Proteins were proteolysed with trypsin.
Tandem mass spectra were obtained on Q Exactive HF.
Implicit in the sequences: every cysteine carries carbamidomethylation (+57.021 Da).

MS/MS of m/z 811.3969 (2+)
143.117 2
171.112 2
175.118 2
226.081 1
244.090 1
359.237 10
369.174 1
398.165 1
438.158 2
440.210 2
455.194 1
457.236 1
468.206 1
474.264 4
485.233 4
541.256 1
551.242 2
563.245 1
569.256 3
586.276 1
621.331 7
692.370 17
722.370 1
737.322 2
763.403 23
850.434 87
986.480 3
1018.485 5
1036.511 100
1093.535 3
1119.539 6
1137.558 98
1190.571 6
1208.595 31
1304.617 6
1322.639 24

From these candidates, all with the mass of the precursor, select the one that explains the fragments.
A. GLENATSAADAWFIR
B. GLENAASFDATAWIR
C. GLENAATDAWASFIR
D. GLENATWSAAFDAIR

The answer is D. Matched b and y ions stand at 8 for A, 6 for B, 6 for C and 14 for D.

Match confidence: 99%
Ion assignments: 143.117 = a2 | 171.112 = b2 | 175.118 = y1 | 226.081 = internal EN-H2O | 244.090 = internal EN | 359.237 = y3 | 457.236 = y4-NH3 | 468.206 = b5-NH3 | 474.264 = y4 | 485.233 = b5 | 569.256 = b6-NH3 | 586.276 = b6 | 621.331 = y5 | 692.370 = y6 | 763.403 = y7 | 850.434 = y8 | 1036.511 = y9 | 1137.558 = y10 | 1208.595 = y11 | 1304.617 = y12-H2O | 1322.639 = y12